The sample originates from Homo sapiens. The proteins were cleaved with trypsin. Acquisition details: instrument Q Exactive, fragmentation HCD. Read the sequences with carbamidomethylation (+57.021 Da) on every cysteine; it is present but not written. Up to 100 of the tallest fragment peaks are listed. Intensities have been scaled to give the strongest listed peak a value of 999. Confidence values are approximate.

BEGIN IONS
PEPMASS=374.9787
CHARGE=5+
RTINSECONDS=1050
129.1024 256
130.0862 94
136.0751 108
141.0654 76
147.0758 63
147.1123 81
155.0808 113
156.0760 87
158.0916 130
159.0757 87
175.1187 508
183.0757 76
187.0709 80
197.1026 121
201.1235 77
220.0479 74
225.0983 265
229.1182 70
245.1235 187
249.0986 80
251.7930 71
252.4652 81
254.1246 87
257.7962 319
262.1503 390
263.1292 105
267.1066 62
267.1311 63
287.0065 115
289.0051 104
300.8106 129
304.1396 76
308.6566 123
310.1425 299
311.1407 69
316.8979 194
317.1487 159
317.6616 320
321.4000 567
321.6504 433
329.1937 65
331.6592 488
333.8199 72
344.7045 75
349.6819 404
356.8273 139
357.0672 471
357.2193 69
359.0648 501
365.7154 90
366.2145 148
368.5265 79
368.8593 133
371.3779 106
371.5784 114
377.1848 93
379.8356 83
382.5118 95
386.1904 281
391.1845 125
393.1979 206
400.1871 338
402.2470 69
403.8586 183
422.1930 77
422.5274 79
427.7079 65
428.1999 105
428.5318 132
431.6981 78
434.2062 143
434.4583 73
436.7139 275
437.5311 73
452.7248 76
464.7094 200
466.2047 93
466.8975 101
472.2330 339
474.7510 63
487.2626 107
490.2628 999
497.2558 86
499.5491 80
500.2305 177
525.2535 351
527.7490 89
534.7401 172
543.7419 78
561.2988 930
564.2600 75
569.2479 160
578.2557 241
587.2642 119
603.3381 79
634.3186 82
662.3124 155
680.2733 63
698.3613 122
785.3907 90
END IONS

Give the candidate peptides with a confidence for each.
1. HSGSRHHEASSHADISR [near certain, 99%]

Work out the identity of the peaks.
y4 at 490.2628, y5 at 561.2988, y1 at 175.1187, b6²⁺ at 331.6592, y6²⁺ at 349.6819, y2 at 262.1503, b5 at 525.2535, y9²⁺ at 472.2330, b7²⁺ at 400.1871, b8³⁺ at 310.1425, y8²⁺ at 436.7139, b2 at 225.0983, b11-H2O²⁺ at 578.2557, y7²⁺ at 393.1979, b8²⁺ at 464.7094, y2-NH3 at 245.1235, y11³⁺ at 403.8586, b9²⁺ at 500.2305, b10-H2O²⁺ at 534.7401, b6 at 662.3124, y1-NH3 at 158.0916, b7-H2O²⁺ at 391.1845, y6 at 698.3613, a2 at 197.1026, b11²⁺ at 587.2642, p-NH3⁵⁺ at 371.5784, p-H2O⁵⁺ at 371.3779, y8-NH3²⁺ at 428.1999, b5²⁺ at 263.1292, y7 at 785.3907, y10-H2O²⁺ at 527.7490, a3 at 254.1246, int(AS) at 159.0757, a5 at 497.2558, a6 at 634.3186, int(HE-H2O) at 249.0986, int(AD) at 187.0709, b14³⁺ at 499.5491, b10²⁺ at 543.7419, int(IS) at 201.1235, int(AS-H2O) at 141.0654, b12³⁺ at 437.5311, b9³⁺ at 333.8199, int(DI) at 229.1182, y3-H2O at 357.2193, y8-H2O²⁺ at 427.7079, b7³⁺ at 267.1311, int(HE) at 267.1066

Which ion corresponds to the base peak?
m/z 490.2628 corresponds to y4, i.e. the last 4 residues (DISR), charge 1+.

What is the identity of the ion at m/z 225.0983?
The signal at m/z 225.0983 corresponds to b2, namely the first 2 residues (HS), charge 1+.

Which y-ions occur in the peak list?
y1, y2, y4, y5, y6, y7, y8, y9 and y11.